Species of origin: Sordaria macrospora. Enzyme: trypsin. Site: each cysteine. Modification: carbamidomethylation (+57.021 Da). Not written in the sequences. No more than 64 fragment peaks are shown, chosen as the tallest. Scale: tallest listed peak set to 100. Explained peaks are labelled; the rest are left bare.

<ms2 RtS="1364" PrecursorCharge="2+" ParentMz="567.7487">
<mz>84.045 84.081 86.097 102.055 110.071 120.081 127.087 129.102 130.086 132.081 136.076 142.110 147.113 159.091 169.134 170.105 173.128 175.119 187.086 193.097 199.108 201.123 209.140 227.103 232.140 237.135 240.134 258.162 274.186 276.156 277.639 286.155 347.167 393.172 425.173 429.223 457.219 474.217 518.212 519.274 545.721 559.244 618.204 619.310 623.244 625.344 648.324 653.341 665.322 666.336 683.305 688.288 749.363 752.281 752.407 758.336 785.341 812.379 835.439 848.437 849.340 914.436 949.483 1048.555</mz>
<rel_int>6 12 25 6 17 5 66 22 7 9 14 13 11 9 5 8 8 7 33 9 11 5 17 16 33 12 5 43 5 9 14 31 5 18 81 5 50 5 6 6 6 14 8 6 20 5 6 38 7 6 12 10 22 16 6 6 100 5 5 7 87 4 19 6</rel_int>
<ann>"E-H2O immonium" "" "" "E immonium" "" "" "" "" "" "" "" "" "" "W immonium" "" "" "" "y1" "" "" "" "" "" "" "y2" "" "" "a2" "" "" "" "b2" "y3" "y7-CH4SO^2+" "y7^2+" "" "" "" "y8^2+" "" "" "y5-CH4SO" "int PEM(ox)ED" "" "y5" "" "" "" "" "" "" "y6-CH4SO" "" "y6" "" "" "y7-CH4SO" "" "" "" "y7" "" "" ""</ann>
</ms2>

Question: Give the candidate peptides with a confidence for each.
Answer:
- VWPEM(ox)EDGR - 0.99
Looks chimeric with: HVGYPVVTVTEKDEK (3+), giving y1 147.113, b2 237.135, y2 276.156, b4 457.219, y4 519.274, y5 648.324, b6 653.341, y6 749.363, b7 752.407, y7 848.437, y8 949.483, y9 1048.555